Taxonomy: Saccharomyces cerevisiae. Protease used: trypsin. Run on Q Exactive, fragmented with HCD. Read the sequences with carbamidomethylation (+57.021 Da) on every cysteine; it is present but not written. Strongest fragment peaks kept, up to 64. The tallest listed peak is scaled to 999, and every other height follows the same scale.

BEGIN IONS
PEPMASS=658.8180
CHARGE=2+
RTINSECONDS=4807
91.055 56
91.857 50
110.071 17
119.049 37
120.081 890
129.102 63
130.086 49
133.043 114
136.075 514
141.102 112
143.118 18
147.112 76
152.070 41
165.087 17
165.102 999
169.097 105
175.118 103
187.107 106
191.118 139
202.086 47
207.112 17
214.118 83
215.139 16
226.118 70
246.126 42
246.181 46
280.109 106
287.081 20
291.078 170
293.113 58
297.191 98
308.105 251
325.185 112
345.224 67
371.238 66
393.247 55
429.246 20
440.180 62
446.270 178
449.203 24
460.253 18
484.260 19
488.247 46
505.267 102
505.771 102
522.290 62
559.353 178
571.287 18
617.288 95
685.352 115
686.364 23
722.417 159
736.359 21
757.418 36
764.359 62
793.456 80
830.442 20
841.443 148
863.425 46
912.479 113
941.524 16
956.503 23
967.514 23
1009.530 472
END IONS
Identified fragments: y1 at 147.112 | y2 at 246.181 | y3 at 393.247 | y4 at 522.290 | y5 at 685.352 | y7 at 841.443 | y8 at 912.479 | y9 at 1009.530 | y9++ at 505.267 | b2 at 308.105 | y1-H2O at 129.102 | y1-NH3 at 130.086 | a2 at 280.109 | int(PA-CO) at 141.102 | int(PA) at 169.097 | int(PAG) at 226.118 | int(YE) at 293.113 | int(PAGV) at 325.185 | int(YEF) at 440.180 | int(GVYE) at 449.203 | int(PAGVY) at 488.247 | int(PAGVYE) at 617.288 | imm(F) at 120.081 | imm(C(cam)) at 133.043 | imm(Y) at 136.075 | y9++ isotope at 505.771
Assignment: FCPAGVYEFVK
How sure: 99%
Elemental formula: C63H89N13O16S; Monoisotopic mass: 1315.6271 Da; Precursor error: -4.3 ppm; Share of listed intensity explained: 56%; Cleavages seen: 8 of 10; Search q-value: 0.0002; Protein: Probable electron transfer flavoprotein-ubiquinone oxidoreductase, mitochondrial (CIR2, Q08822); Protein positions: 573-583; Order not fixed by the main ion series: F1-C2, G5-V6